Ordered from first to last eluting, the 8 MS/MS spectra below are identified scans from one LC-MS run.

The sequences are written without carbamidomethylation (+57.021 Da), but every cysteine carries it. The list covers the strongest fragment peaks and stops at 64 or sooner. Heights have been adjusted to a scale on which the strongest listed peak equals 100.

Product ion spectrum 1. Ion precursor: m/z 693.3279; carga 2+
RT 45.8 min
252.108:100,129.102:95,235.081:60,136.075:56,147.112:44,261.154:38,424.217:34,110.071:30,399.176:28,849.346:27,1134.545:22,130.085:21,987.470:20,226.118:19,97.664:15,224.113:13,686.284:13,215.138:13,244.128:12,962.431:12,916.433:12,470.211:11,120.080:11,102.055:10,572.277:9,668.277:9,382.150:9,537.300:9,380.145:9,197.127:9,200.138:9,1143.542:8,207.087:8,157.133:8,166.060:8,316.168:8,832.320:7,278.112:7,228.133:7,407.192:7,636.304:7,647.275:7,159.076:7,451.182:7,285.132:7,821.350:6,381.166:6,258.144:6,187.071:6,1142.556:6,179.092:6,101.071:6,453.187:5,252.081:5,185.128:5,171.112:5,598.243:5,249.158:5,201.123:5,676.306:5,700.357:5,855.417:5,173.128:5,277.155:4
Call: NHFASEYIYNK, 99%
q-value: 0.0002; Neutral mass: 1384.641 Da; Residues whose order the peaks leave open: S5-E6
Peak annotations:
252.108:100 b2+,129.102:95 y1-H2O+,235.081:60 b2-NH3+,136.075:56 imm(Y),147.112:44 y1+,261.154:38 y2+,424.217:34 y3+,110.071:30 imm(H),399.176:28 b3+,849.346:27 b7+,1134.545:22 y9+,130.085:21 y1-NH3+,987.470:20 y8+,226.118:19 unassigned,97.664:15 unassigned,224.113:13 a2+,686.284:13 b6+,215.138:13 unassigned,244.128:12 y2-NH3+,962.431:12 b8+,916.433:12 y7+,470.211:11 b4+,120.080:11 imm(F),102.055:10 imm(E),572.277:9 unassigned,668.277:9 b6-H2O+,382.150:9 b3-NH3+,537.300:9 y4+,380.145:9 int(SEY),197.127:9 unassigned,200.138:9 unassigned,1143.542:8 unassigned,207.087:8 unassigned,157.133:8 unassigned,166.060:8 unassigned,316.168:8 unassigned,832.320:7 b7-NH3+,278.112:7 int(YN),228.133:7 unassigned,407.192:7 y3-NH3+,636.304:7 y10++,647.275:7 unassigned,159.076:7 int(AS),451.182:7 int(ASEY),285.132:7 int(HF),821.350:6 a7+,381.166:6 b3-H2O+,258.144:6 unassigned,187.071:6 unassigned,1142.556:6 unassigned,179.092:6 unassigned,101.071:6 unassigned,453.187:5 b4-NH3+,252.081:5 unassigned,185.128:5 unassigned,171.112:5 unassigned,598.243:5 unassigned,249.158:5 int(YI-CO),201.123:5 unassigned,676.306:5 unassigned,700.357:5 y5+,855.417:5 unassigned,173.128:5 unassigned,277.155:4 int(YI)

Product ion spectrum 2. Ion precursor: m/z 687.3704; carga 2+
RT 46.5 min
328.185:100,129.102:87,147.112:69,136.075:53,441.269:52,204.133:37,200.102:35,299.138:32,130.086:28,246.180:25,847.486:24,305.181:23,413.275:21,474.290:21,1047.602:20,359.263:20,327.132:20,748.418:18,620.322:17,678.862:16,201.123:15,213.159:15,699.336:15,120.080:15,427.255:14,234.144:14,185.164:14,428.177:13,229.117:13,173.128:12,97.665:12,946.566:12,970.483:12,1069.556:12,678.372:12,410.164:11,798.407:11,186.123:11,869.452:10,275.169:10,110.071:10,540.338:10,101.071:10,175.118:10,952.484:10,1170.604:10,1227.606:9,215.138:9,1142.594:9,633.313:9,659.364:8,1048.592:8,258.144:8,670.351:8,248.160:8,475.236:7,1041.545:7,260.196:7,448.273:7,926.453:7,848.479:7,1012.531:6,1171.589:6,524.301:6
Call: YYTVVKGDTLSK, 99%
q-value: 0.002; Neutral mass: 1372.726 Da; Residues whose order the peaks leave open: G7-D8, T9-L10
Peak annotations:
328.185:100 unassigned,129.102:87 y1-H2O+,147.112:69 y1+,136.075:53 imm(Y),441.269:52 unassigned,204.133:37 unassigned,200.102:35 unassigned,299.138:32 a2+,130.086:28 y1-NH3+,246.180:25 unassigned,847.486:24 y8+,305.181:23 unassigned,413.275:21 unassigned,474.290:21 unassigned,1047.602:20 y10+,359.263:20 unassigned,327.132:20 b2+,748.418:18 y7+,620.322:17 y6+,678.862:16 precursor-NH3++,201.123:15 unassigned,213.159:15 unassigned,699.336:15 unassigned,120.080:15 unassigned,427.255:14 unassigned,234.144:14 y2+,185.164:14 unassigned,428.177:13 b3+,229.117:13 unassigned,173.128:12 unassigned,97.665:12 unassigned,946.566:12 y9+,970.483:12 unassigned,1069.556:12 unassigned,678.372:12 precursor-H2O++,410.164:11 b3-H2O+,798.407:11 unassigned,186.123:11 unassigned,869.452:10 unassigned,275.169:10 unassigned,110.071:10 unassigned,540.338:10 unassigned,101.071:10 unassigned,175.118:10 unassigned,952.484:10 unassigned,1170.604:10 unassigned,1227.606:9 b11+,215.138:9 unassigned,1142.594:9 unassigned,633.313:9 unassigned,659.364:8 unassigned,1048.592:8 unassigned,258.144:8 unassigned,670.351:8 unassigned,248.160:8 unassigned,475.236:7 unassigned,1041.545:7 unassigned,260.196:7 unassigned,448.273:7 y4+,926.453:7 b8+,848.479:7 unassigned,1012.531:6 unassigned,1171.589:6 unassigned,524.301:6 y10++

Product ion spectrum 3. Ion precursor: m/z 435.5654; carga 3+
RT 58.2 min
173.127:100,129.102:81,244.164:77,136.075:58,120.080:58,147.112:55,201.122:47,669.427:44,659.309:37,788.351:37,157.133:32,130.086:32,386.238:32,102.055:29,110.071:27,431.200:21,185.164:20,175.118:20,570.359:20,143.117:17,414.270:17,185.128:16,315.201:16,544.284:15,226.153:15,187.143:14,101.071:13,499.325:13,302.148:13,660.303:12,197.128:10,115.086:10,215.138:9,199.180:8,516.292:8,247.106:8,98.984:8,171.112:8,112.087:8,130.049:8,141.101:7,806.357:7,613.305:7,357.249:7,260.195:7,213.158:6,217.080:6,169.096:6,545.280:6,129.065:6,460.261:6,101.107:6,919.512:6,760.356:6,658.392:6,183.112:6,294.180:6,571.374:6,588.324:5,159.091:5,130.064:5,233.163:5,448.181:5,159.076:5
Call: EYRLDEIAAPK, 99%
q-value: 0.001; Neutral mass: 1303.674 Da; Residues whose order the peaks leave open: Y2-E6
Peak annotations:
173.127:100 unassigned,129.102:81 y1-H2O+,244.164:77 y2+,136.075:58 imm(Y),120.080:58 unassigned,147.112:55 y1+,201.122:47 unassigned,669.427:44 unassigned,659.309:37 b5-H2O+,788.351:37 b6-H2O+,157.133:32 unassigned,130.086:32 y1-NH3+,386.238:32 y4+,102.055:29 a1+,110.071:27 unassigned,431.200:21 b3-H2O+,185.164:20 unassigned,175.118:20 unassigned,570.359:20 unassigned,143.117:17 unassigned,414.270:17 unassigned,185.128:16 unassigned,315.201:16 y3+,544.284:15 b4-H2O+,226.153:15 y2-H2O+,187.143:14 unassigned,101.071:13 unassigned,499.325:13 y5+,302.148:13 unassigned,660.303:12 unassigned,197.128:10 unassigned,115.086:10 unassigned,215.138:9 unassigned,199.180:8 unassigned,516.292:8 unassigned,247.106:8 unassigned,98.984:8 unassigned,171.112:8 unassigned,112.087:8 imm(R-NH3),130.049:8 unassigned,141.101:7 unassigned,806.357:7 b6+,613.305:7 unassigned,357.249:7 unassigned,260.195:7 unassigned,213.158:6 unassigned,217.080:6 unassigned,169.096:6 unassigned,545.280:6 unassigned,129.065:6 unassigned,460.261:6 unassigned,101.107:6 imm(K),919.512:6 unassigned,760.356:6 unassigned,658.392:6 unassigned,183.112:6 unassigned,294.180:6 unassigned,571.374:6 unassigned,588.324:5 y10++,159.091:5 unassigned,130.064:5 unassigned,233.163:5 unassigned,448.181:5 unassigned,159.076:5 unassigned

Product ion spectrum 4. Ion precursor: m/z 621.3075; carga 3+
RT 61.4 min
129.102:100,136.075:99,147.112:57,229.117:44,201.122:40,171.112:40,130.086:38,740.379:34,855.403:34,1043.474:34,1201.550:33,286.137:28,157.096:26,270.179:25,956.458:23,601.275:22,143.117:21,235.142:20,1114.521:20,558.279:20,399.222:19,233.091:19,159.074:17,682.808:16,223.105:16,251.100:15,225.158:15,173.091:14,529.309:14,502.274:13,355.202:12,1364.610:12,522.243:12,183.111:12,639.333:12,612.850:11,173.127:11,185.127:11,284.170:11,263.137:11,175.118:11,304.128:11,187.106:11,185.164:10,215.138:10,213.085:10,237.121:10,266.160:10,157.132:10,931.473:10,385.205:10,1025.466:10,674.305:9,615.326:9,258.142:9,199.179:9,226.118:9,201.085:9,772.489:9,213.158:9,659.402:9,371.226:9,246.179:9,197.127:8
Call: LGVEVYSASTDTHFAHK, 99%
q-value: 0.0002; Neutral mass: 1860.901 Da; Residues whose order the peaks leave open: L1-G2
Peak annotations:
129.102:100 y1-H2O+,136.075:99 imm(Y),147.112:57 y1+,229.117:44 int(VE),201.122:40 int(VE-CO),171.112:40 b2+,130.086:38 y1-NH3+,740.379:34 y6+,855.403:34 y7+,1043.474:34 y9+,1201.550:33 y11+,286.137:28 int(GVE),157.096:26 int(GV),270.179:25 b3+,956.458:23 y8+,601.275:22 y11++,143.117:21 a2+,235.142:20 int(VY-CO),1114.521:20 y10+,558.279:20 unassigned,399.222:19 b4+,233.091:19 int(YS-H2O),159.074:17 int(SA),682.808:16 y12++,223.105:16 int(YS-CO),251.100:15 int(YS),225.158:15 unassigned,173.091:14 unassigned,529.309:14 unassigned,502.274:13 y4+,355.202:12 y3+,1364.610:12 y12+,522.243:12 y9++,183.111:12 unassigned,639.333:12 y5+,612.850:11 unassigned,173.127:11 unassigned,185.127:11 unassigned,284.170:11 y2+,263.137:11 int(VY),175.118:11 unassigned,304.128:11 unassigned,187.106:11 unassigned,185.164:10 unassigned,215.138:10 unassigned,213.085:10 unassigned,237.121:10 unassigned,266.160:10 y2-H2O+,157.132:10 unassigned,931.473:10 unassigned,385.205:10 int(GVEV),1025.466:10 y9-H2O+,674.305:9 y12-NH3++,615.326:9 unassigned,258.142:9 unassigned,199.179:9 unassigned,226.118:9 unassigned,201.085:9 unassigned,772.489:9 unassigned,213.158:9 unassigned,659.402:9 unassigned,371.226:9 a4+,246.179:9 unassigned,197.127:8 unassigned

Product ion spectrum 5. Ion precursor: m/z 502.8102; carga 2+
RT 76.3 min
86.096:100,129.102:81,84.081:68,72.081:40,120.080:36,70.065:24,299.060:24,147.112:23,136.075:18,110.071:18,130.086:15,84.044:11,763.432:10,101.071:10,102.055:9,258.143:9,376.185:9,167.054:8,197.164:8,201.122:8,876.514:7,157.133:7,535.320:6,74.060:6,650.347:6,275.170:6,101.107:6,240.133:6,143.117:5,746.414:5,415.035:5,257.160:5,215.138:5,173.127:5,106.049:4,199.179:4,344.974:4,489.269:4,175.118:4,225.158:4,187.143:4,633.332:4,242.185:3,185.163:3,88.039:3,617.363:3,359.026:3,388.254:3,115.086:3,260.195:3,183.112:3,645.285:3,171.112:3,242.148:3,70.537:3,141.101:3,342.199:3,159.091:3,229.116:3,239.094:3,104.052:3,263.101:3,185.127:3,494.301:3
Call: KLIDFLQK, 99%
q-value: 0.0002; Neutral mass: 1003.606 Da; Residues whose order the peaks leave open: none
Peak annotations:
86.096:100 imm(L/I),129.102:81 y1-H2O+,84.081:68 imm(K-NH3),72.081:40 unassigned,120.080:36 imm(F),70.065:24 unassigned,299.060:24 unassigned,147.112:23 y1+,136.075:18 unassigned,110.071:18 unassigned,130.086:15 y1-NH3+,84.044:11 imm(Q-NH3),763.432:10 y6+,101.071:10 imm(Q),102.055:9 unassigned,258.143:9 y2-NH3+,376.185:9 int(IDF),167.054:8 unassigned,197.164:8 unassigned,201.122:8 unassigned,876.514:7 y7+,157.133:7 unassigned,535.320:6 y4+,74.060:6 unassigned,650.347:6 y5+,275.170:6 y2+,101.107:6 a1+,240.133:6 unassigned,143.117:5 unassigned,746.414:5 unassigned,415.035:5 unassigned,257.160:5 y2-H2O+,215.138:5 unassigned,173.127:5 unassigned,106.049:4 unassigned,199.179:4 unassigned,344.974:4 unassigned,489.269:4 int(LIDF),175.118:4 unassigned,225.158:4 b2-NH3+,187.143:4 unassigned,633.332:4 unassigned,242.185:3 b2+,185.163:3 unassigned,88.039:3 imm(D),617.363:3 b5+,359.026:3 unassigned,388.254:3 y3+,115.086:3 unassigned,260.195:3 unassigned,183.112:3 unassigned,645.285:3 unassigned,171.112:3 unassigned,242.148:3 unassigned,70.537:3 unassigned,141.101:3 unassigned,342.199:3 int(LID),159.091:3 unassigned,229.116:3 unassigned,239.094:3 unassigned,104.052:3 unassigned,263.101:3 unassigned,185.127:3 unassigned,494.301:3 unassigned

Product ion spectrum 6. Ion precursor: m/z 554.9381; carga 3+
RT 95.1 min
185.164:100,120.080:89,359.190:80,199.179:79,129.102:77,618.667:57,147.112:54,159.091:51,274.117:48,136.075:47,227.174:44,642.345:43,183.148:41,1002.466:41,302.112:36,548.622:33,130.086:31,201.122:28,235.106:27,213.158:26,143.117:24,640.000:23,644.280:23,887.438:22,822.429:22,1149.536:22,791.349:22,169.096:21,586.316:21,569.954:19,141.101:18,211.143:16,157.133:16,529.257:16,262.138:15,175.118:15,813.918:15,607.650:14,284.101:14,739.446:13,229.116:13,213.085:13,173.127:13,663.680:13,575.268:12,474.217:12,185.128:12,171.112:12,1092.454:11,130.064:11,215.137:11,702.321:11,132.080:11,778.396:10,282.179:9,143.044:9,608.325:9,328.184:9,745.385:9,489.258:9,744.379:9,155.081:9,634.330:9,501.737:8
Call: VLDWFDGKLDDPDK, 99%
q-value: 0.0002; Neutral mass: 1661.792 Da; Residues whose order the peaks leave open: V1-L2, G7-K8, L9-D10
Peak annotations:
185.164:100 a2+,120.080:89 imm(F),359.190:80 y3+,199.179:79 unassigned,129.102:77 y1-H2O+,618.667:57 unassigned,147.112:54 y1+,159.091:51 imm(W),274.117:48 unassigned,136.075:47 unassigned,227.174:44 unassigned,642.345:43 unassigned,183.148:41 unassigned,1002.466:41 y9+,302.112:36 unassigned,548.622:33 unassigned,130.086:31 y1-NH3+,201.122:28 unassigned,235.106:27 unassigned,213.158:26 b2+,143.117:24 unassigned,640.000:23 unassigned,644.280:23 unassigned,887.438:22 y8+,822.429:22 unassigned,1149.536:22 y10+,791.349:22 unassigned,169.096:21 unassigned,586.316:21 unassigned,569.954:19 unassigned,141.101:18 unassigned,211.143:16 unassigned,157.133:16 unassigned,529.257:16 unassigned,262.138:15 y2+,175.118:15 unassigned,813.918:15 unassigned,607.650:14 unassigned,284.101:14 unassigned,739.446:13 unassigned,229.116:13 unassigned,213.085:13 unassigned,173.127:13 unassigned,663.680:13 unassigned,575.268:12 y10++,474.217:12 y4+,185.128:12 unassigned,171.112:12 unassigned,1092.454:11 unassigned,130.064:11 unassigned,215.137:11 unassigned,702.321:11 y6+,132.080:11 unassigned,778.396:10 unassigned,282.179:9 unassigned,143.044:9 unassigned,608.325:9 unassigned,328.184:9 b3+,745.385:9 unassigned,489.258:9 unassigned,744.379:9 unassigned,155.081:9 unassigned,634.330:9 unassigned,501.737:8 y9++

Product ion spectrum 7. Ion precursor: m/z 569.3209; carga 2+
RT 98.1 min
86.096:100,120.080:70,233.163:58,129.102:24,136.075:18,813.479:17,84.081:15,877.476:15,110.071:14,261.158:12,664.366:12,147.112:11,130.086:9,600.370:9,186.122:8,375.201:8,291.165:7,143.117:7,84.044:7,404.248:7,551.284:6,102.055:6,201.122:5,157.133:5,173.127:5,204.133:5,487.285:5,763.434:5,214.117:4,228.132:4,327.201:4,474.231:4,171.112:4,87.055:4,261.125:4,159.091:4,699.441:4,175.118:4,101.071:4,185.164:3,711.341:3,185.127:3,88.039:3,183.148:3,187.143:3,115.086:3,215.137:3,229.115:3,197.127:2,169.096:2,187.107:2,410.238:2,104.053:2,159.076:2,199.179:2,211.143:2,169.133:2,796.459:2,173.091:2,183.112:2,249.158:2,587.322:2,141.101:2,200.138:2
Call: FINVLM(ox)LSGK, 99%
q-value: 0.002; Neutral mass: 1136.627 Da; Residues whose order the peaks leave open: F1-I2
Peak annotations:
86.096:100 imm(L/I),120.080:70 imm(F),233.163:58 a2+,129.102:24 y1-H2O+,136.075:18 unassigned,813.479:17 y8-CH4SO+,84.081:15 imm(K-NH3),877.476:15 y8+,110.071:14 unassigned,261.158:12 b2+,664.366:12 y6+,147.112:11 y1+,130.086:9 y1-NH3+,600.370:9 y6-CH4SO+,186.122:8 y2-H2O+,375.201:8 b3+,291.165:7 y3+,143.117:7 unassigned,84.044:7 unassigned,404.248:7 y4+,551.284:6 y5+,102.055:6 unassigned,201.122:5 int(LS),157.133:5 unassigned,173.127:5 int(LS-CO),204.133:5 y2+,487.285:5 y5-CH4SO+,763.434:5 y7+,214.117:4 int(NV),228.132:4 int(IN),327.201:4 int(INV),474.231:4 unassigned,171.112:4 unassigned,87.055:4 imm(N),261.125:4 int(LM(ox)),159.091:4 unassigned,699.441:4 unassigned,175.118:4 unassigned,101.071:4 unassigned,185.164:3 unassigned,711.341:3 unassigned,185.127:3 unassigned,88.039:3 unassigned,183.148:3 unassigned,187.143:3 unassigned,115.086:3 unassigned,215.137:3 unassigned,229.115:3 unassigned,197.127:2 unassigned,169.096:2 unassigned,187.107:2 y2-NH3+,410.238:2 unassigned,104.053:2 imm(M),159.076:2 unassigned,199.179:2 unassigned,211.143:2 unassigned,169.133:2 unassigned,796.459:2 unassigned,173.091:2 unassigned,183.112:2 int(LS-H2O),249.158:2 unassigned,587.322:2 unassigned,141.101:2 unassigned,200.138:2 int(IN-CO)

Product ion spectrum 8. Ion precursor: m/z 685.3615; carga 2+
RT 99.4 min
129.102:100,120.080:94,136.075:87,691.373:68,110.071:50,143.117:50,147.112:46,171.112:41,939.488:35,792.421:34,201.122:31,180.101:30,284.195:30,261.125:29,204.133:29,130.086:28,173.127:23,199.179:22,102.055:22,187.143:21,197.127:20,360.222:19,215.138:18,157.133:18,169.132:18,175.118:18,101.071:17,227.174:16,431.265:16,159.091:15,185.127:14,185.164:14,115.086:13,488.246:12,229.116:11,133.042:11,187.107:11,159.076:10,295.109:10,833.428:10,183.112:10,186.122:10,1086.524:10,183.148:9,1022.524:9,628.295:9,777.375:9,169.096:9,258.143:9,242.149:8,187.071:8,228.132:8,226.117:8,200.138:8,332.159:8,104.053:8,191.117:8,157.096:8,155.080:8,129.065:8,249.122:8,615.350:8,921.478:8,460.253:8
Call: GILM(ox)FTPYAGVGK, 99%
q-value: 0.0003; Neutral mass: 1368.708 Da; Residues whose order the peaks leave open: G1-I2, P7-A9, G10-V11
Peak annotations:
129.102:100 y1-H2O+,120.080:94 imm(F),136.075:87 imm(Y),691.373:68 y7+,110.071:50 unassigned,143.117:50 a2+,147.112:46 y1+,171.112:41 b2+,939.488:35 y9+,792.421:34 y8+,201.122:31 unassigned,180.101:30 unassigned,284.195:30 b3+,261.125:29 int(LM(ox)),204.133:29 y2+,130.086:28 y1-NH3+,173.127:23 unassigned,199.179:22 int(IL-CO),102.055:22 unassigned,187.143:21 unassigned,197.127:20 unassigned,360.222:19 y4+,215.138:18 unassigned,157.133:18 unassigned,169.132:18 unassigned,175.118:18 unassigned,101.071:17 int(AG-CO),227.174:16 int(IL),431.265:16 unassigned,159.091:15 unassigned,185.127:14 unassigned,185.164:14 unassigned,115.086:13 unassigned,488.246:12 int(PYAGV),229.116:11 unassigned,133.042:11 unassigned,187.107:11 y2-NH3+,159.076:10 unassigned,295.109:10 int(M(ox)F),833.428:10 unassigned,183.112:10 unassigned,186.122:10 y2-H2O+,1086.524:10 y10+,183.148:9 unassigned,1022.524:9 y10-CH4SO+,628.295:9 unassigned,777.375:9 unassigned,169.096:9 unassigned,258.143:9 unassigned,242.149:8 unassigned,187.071:8 unassigned,228.132:8 int(AGV),226.117:8 unassigned,200.138:8 unassigned,332.159:8 int(PYA),104.053:8 imm(M),191.117:8 unassigned,157.096:8 int(GV),155.080:8 unassigned,129.065:8 int(AG),249.122:8 int(FT),615.350:8 b6-CH4SO+,921.478:8 y9-H2O+,460.253:8 unassigned

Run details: The digesting enzyme was trypsin. Fragmentation was carried out by HCD, with Q Exactive Plus as the instrument.